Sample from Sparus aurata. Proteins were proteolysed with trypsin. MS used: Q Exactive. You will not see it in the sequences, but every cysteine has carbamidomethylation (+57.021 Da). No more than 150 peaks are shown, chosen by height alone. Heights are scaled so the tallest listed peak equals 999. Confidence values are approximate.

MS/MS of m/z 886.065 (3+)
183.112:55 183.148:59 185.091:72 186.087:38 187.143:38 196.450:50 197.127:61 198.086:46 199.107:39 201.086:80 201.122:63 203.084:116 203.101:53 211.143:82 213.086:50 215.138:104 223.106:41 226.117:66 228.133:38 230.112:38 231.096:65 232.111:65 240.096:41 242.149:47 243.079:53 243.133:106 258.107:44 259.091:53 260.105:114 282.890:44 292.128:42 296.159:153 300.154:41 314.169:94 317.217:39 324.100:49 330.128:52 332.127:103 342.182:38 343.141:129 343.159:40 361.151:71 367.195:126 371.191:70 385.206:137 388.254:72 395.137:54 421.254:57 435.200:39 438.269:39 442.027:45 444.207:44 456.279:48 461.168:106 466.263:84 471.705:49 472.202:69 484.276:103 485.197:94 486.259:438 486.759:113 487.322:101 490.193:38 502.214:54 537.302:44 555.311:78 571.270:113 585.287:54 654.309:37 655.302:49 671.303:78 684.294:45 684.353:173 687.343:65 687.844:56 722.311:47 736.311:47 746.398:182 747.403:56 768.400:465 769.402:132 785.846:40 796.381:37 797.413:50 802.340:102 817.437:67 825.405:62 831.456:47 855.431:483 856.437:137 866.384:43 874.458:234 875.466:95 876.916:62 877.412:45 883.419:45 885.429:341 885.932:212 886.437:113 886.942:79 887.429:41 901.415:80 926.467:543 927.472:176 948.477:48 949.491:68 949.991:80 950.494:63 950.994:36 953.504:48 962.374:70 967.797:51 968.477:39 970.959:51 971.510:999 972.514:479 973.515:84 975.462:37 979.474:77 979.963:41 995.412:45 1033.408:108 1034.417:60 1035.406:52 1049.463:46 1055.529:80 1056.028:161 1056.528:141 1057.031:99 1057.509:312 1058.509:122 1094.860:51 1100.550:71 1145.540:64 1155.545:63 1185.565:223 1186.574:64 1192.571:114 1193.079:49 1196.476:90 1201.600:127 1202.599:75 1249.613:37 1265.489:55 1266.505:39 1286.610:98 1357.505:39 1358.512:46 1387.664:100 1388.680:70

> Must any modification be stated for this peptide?
No modification to report.

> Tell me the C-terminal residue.
K = lysine.

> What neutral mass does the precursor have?
The expression (m/z − 1.00728) × 3 evaluates to 2655.173 Da.

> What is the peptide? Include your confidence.
MAEEPLMCAYCVTEPGAGSDVAGLK 0.99

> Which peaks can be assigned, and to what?
internal GAG (186.087) | b2 (203.084) | internal PGA (226.117) | internal VAG (228.133) | internal AGL (242.149) | y3 (317.217) | internal AEE (330.128) | b3 (332.127) | internal PLM (342.182) | internal CVT-H2O (343.141) | internal DVAG (343.159) | internal CVT (361.151) | y4 (388.254) | internal CAY (395.137) | b4 (461.168) | internal PGAGSD (485.197) | y11^2 (486.259) | y11^2 13C (486.759) | y5 (487.322) | internal CVTE (490.193) | internal PLMC (502.214) | b6 (671.303) | internal PLMCAY (736.311) | y8 (746.398) | y8 13C (747.403) | b7 (802.340) | y9 (817.437) | y10 (874.458) | y10 13C (875.466) | y11-H2O (953.504) | b8 (962.374) | y11 (971.510) | y11 13C (972.514) | y11 13C2 (973.515) | b9 (1033.408) | b9 13C (1034.417) | y12 (1100.550) | b10 (1196.476) | y13 (1201.600) | y13 13C (1202.599)

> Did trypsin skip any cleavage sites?
Missed cleavages: none.

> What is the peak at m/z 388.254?
m/z: 388.254 | Ion: y4 | Description: the last 4 residues (AGLK), charge 1+